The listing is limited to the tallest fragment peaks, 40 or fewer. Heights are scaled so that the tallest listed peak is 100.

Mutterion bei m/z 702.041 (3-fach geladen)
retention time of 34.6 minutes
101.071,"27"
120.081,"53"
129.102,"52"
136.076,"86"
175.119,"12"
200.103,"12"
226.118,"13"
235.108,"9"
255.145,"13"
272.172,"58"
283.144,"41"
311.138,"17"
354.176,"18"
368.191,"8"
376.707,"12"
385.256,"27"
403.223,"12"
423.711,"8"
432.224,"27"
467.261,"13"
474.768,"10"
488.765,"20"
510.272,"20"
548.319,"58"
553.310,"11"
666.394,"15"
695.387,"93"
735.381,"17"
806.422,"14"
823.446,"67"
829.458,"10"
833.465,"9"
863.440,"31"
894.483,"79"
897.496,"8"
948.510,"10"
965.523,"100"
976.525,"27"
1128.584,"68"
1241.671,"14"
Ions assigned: 175.12 y1 +R, 272.17 y2 +P, 385.26 y3 +I, 548.32 y4 +Y, 695.39 y5 +F, 823.45 y6 +Q, 894.48 y7 +A, 965.52 y8 +A, 1128.58 y9 +Y, 1241.67 y10 +L, 897.50 y15++, 311.14 b2 +FY, 510.27 b4 +KA, 735.38 b6 +PQ, 368.19 b6++, 863.44 b7 +Q, 432.22 b7++, 976.53 b8 +L, 488.77 b8++, 255.15 y2-NH3, 806.42 y6-NH3, 423.71 b7-NH3++, 283.14 a2, 200.10 internal AQ, 226.12 internal PQ, 235.11 internal YA, 354.18 internal PQQ, 467.26 internal PQQL, 101.07 immonium Q, 120.08 immonium F, 136.08 immonium Y
ID: FYKAPQQLYAAQFYIPR, 99%
Modifications: none; Bond coverage: 13 of 16; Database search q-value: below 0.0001; Protein match: PA14 domain-containing protein (Amuc_1246, B2URI6); Protein's organism: Akkermansia muciniphila; Residues whose order the peaks leave open: F1-Y2, K3-A4, P5-Q6

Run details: The specimen is from Akkermansia muciniphila ATCC BAA-835. Recorded for this sample: strain: MucT (ATCC BAA-835); material: cells; medium: basal medium; treatment: vehicle control; time: 21 h. Enzyme used for proteolysis: trypsin. Which instrument and fragmentation? Orbitrap Exploris 480 and HCD.